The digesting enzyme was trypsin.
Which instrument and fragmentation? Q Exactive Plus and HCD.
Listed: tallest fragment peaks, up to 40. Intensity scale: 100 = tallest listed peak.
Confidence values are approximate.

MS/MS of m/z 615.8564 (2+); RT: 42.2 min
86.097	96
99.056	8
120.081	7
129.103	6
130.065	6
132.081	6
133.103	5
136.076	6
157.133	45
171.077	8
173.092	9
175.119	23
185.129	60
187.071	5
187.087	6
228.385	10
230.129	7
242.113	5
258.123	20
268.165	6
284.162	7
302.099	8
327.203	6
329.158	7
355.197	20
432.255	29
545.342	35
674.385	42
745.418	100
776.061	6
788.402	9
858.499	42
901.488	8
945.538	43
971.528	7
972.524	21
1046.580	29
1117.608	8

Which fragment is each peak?
86.097 [imm L/I], 157.133 [a2], 173.092 [AT internal], 175.119 [y1], 185.129 [b2], 268.165 [b3-H2O], 355.197 [b4-H2O], 432.255 [y4], 545.342 [y5], 674.385 [y6], 745.418 [y7], 858.499 [y8], 945.538 [y9], 1046.580 [y10], 1117.608 [y11]

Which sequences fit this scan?
LATSLAELGVTR
Certainty: 99%
Other candidates: -